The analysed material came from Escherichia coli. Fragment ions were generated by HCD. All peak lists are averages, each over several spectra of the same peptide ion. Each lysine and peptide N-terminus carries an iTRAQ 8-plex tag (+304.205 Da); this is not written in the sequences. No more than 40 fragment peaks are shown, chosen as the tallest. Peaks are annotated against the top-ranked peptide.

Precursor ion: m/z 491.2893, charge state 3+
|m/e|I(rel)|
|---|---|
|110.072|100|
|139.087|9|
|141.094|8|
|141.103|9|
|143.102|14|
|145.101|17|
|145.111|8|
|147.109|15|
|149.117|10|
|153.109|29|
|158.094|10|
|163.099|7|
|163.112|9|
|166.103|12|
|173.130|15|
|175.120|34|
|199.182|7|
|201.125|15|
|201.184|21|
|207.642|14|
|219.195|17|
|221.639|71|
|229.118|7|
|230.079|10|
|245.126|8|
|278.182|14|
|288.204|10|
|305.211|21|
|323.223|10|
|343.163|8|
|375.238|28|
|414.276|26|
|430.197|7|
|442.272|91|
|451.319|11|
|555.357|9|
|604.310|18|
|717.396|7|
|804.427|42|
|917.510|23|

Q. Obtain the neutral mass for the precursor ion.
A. Evaluating 3 × (m/z − 1.00728) gives 1470.846 Da.

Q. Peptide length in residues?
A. 10 residues.

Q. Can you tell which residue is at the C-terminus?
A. It is arginine (R).

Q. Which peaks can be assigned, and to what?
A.
y1	175.120
y3	375.238
y5	604.310
y6	717.396
y7	804.427
y8	917.510
b1	442.272
b1++	221.639
b2	555.357
b2++	278.182
y1-NH3	158.094
y2-NH3	245.126
a1	414.276
int IS-CO	173.130
int IS	201.125
int DL	229.118
int ND	230.079
int IND	343.163
int SIND	430.197
immonium H	110.072
whole tag	305.211

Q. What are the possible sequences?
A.
1) HIISINDLSR	0.99

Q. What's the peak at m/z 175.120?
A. Peak m/z 175.120 -> y1: the last residue (R), charge 1+.

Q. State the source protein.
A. Aspartate carbamoyltransferase catalytic subunit (pyrB, P0A786), residues 9 to 18.